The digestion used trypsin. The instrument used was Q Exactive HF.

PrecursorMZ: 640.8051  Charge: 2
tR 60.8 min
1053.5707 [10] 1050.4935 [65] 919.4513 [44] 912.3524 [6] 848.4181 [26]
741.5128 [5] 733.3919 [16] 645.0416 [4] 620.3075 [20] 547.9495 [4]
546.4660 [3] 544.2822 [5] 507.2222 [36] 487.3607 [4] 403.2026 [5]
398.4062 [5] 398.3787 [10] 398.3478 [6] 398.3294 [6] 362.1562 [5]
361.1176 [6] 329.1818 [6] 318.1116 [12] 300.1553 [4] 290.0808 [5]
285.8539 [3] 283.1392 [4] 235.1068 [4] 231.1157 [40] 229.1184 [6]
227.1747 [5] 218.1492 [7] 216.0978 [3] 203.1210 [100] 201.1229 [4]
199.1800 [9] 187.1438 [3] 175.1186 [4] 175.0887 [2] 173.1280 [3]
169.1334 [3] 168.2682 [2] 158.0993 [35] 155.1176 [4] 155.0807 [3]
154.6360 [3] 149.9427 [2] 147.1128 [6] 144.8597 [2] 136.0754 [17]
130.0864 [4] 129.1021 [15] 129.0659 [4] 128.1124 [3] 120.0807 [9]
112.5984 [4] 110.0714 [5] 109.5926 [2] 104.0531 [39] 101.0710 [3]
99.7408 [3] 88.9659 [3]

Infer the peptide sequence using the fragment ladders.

The precursor's neutral mass is 1279.596 Da, given m/z 640.8051 and charge 2+.

y-ion series, C-terminus onward, starting at 19.018 (water plus a proton):
y1 147.1128: +128.0950 = K
y2 218.1492: +71.0364 = A
y4 507.2222: +289.0730 = a gap that may be C(+57.02) + E (this step gives no order)
y5 620.3075: +113.0853 = L/I
y6 733.3919: +113.0844 = L/I
y7 848.4181: +115.0262 = D
y8 919.4513: +71.0332 = A
y9 1050.4935: +131.0422 = M
The whole peptide (MH+) lies 230.11 above the last y ion, matching a gap that may be E + T, or M + V (this step gives no order)

b series read N-terminus first; origin at a proton (1.007):
b2 231.1157: +230.1084 = a gap that may be E + T, or M + V (this step gives no order)
b3 362.1562: +131.0405 = M

Result: [230.1084]MADLL[289.0730]AK, incomplete where a mass is shown. Leu and Ile weigh the same, so both are written L.

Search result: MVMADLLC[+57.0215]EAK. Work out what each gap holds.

230.1084: MV, 230.109 by calculation
289.0730: C[+57.0215]E, 289.073 by calculation
Peptide mass: 1279.597 Da (calculated).

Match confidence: 99%
Peak labels:
a2 203.12
y9 1050.49
y8 919.45
b2 231.12
immonium M 104.05
y4 507.22
y7 848.42
y5 620.31
y6 733.39
y1-H2O 129.10
MAD internal 318.11
LL-CO internal 199.18
y2 218.15
C[+57.0215]EA internal 361.12
DL internal 229.12
y3-H2O 329.18
y1 147.11
b3 362.16
C[+57.0215]E internal 290.08
LL internal 227.17
y2-NH3 201.12
y1-NH3 130.09
ADL internal 300.16